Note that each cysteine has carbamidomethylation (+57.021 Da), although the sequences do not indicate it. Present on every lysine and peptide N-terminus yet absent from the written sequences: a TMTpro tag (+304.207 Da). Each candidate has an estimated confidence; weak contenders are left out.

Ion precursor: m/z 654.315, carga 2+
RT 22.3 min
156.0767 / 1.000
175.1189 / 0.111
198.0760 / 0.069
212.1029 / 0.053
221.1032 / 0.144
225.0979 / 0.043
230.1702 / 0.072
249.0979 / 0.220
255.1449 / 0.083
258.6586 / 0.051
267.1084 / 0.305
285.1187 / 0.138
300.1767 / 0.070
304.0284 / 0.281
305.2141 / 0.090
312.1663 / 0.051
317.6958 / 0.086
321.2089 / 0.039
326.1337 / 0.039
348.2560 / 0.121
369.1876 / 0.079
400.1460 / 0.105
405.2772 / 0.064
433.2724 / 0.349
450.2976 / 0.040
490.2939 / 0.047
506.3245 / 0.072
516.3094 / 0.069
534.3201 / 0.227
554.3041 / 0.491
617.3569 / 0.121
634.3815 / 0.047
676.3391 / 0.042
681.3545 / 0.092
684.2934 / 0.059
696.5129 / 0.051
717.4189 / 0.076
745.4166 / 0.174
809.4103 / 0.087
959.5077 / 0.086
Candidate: QTM(ox)QVDEH, 0.99
Calculated monoisotopic mass: 1306.6148 Da | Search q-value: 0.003 | From protein: 3-ketoacyl-CoA thiolase, mitochondrial (Acaa2, P13437) | Residues: 215-222 | Cleavage: one end was not made by the enzyme
What each peak is:
156.0767 / 1.000 y1
175.1189 / 0.111 unknown
198.0760 / 0.069 unknown
212.1029 / 0.053 unknown
221.1032 / 0.144 unknown
225.0979 / 0.043 unknown
230.1702 / 0.072 unknown
249.0979 / 0.220 unknown
255.1449 / 0.083 unknown
258.6586 / 0.051 unknown
267.1084 / 0.305 y2-H2O
285.1187 / 0.138 y2
300.1767 / 0.070 unknown
304.0284 / 0.281 unknown
305.2141 / 0.090 cleaved tag
312.1663 / 0.051 unknown
317.6958 / 0.086 unknown
321.2089 / 0.039 unknown
326.1337 / 0.039 unknown
348.2560 / 0.121 unknown
369.1876 / 0.079 unknown
400.1460 / 0.105 y3
405.2772 / 0.064 a1
433.2724 / 0.349 b1
450.2976 / 0.040 unknown
490.2939 / 0.047 unknown
506.3245 / 0.072 a2
516.3094 / 0.069 b2-H2O
534.3201 / 0.227 b2
554.3041 / 0.491 unknown
617.3569 / 0.121 b3-CH4SO
634.3815 / 0.047 unknown
676.3391 / 0.042 unknown
681.3545 / 0.092 b3
684.2934 / 0.059 unknown
696.5129 / 0.051 unknown
717.4189 / 0.076 unknown
745.4166 / 0.174 b4-CH4SO
809.4103 / 0.087 b4
959.5077 / 0.086 b6-CH4SO

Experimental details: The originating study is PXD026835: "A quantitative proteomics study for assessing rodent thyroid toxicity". The sample material stems from Rattus norvegicus. Conditions of this sample: strain: Wistar (RjHan:WI), male; material: liver; fraction: 2. The proteins had been digested by trypsin. Spectra were recorded on Q Exactive HF using HCD fragmentation.